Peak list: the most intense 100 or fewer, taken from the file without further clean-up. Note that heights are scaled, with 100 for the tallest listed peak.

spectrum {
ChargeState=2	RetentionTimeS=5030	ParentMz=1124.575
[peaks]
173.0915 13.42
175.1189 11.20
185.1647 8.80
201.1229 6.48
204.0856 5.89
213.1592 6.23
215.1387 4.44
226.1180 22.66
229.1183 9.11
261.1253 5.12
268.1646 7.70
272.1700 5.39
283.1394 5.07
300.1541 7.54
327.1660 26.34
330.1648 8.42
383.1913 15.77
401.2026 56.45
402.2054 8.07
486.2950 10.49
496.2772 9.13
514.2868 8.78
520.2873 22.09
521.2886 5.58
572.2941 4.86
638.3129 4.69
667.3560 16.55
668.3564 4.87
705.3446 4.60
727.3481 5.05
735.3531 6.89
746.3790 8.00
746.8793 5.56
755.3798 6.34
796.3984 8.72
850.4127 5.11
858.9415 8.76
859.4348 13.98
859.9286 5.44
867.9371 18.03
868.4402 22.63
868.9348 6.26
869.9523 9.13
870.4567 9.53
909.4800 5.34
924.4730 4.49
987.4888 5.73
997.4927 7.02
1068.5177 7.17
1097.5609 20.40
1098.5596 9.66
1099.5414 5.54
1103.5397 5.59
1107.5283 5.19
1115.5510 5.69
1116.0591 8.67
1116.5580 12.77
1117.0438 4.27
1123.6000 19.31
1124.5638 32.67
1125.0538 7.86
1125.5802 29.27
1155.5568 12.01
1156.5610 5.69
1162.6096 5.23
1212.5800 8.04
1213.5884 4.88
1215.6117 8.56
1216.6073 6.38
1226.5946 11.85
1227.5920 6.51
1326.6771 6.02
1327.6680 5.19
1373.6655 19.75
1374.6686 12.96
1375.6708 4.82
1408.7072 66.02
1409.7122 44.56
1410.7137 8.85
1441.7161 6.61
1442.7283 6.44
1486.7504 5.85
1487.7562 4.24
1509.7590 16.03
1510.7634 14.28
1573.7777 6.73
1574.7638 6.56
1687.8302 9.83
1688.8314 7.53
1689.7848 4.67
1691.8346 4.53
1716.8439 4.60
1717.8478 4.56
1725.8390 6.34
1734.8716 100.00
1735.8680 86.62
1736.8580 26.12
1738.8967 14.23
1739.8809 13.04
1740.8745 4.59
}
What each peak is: 175.1189 [y1 +R] | 520.2873 [y4 +PTF] | 667.3560 [y5 +F] | 796.3984 [y6 +E] | 909.4800 [y7 +I] | 1097.5609 [y9 +ST] | 1212.5800 [y10 +D] | 1408.7072 [y12 +PV] | 1509.7590 [y13 +T] | 755.3798 [y13²⁺] | 1734.8716 [y15 +PQ] | 867.9371 [y15²⁺] | 924.4730 [y16²⁺ +I] | 173.0915 [b2 +AT] | 401.2026 [b4 +ID] | 514.2868 [b5 +I] | 746.3790 [y13-H2O²⁺] | 1716.8439 [y15-H2O] | 268.1646 [b3-H2O] | 383.1913 [b4-H2O] | 496.2772 [b5-H2O] | 486.2950 [a5] | 1116.0591 [p-NH3²⁺] | 201.1229 [internal ID-CO] | 215.1387 [internal TI] | 226.1180 [internal PQ] | 229.1183 [internal ID] | 327.1660 [internal PQT] | 330.1648 [internal TID] | 638.3129 [internal PQTPVD] | 402.2054 [b4+i] | 521.2886 [y4+i] | 668.3564 [y5+i] | 746.8793 [y13-H2O²⁺+i] | 868.4402 [y15²⁺+i] | 868.9348 [y15²⁺+2i] | 1098.5596 [y9+i] | 1116.5580 [p-NH3²⁺+i] | 1213.5884 [y10+i] | 1409.7122 [y12+i] | 1410.7137 [y12+2i] | 1510.7634 [y13+i] | 1717.8478 [y15-H2O+i] | 1735.8680 [y15+i] | 1736.8580 [y15+2i]
Possible peptides:
* ATIDIPQTPVDSTIEFPTFR [0.99]
PTMs: none
Intensity explained: 63%
Backbone bonds with an ion: 12 of 19

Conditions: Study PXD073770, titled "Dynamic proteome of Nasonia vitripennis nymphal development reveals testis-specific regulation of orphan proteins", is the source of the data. This sample is of Nasonia vitripennis origin. Proteins were cut into peptides with trypsin. For these measurements the instrument was Q Exactive HF.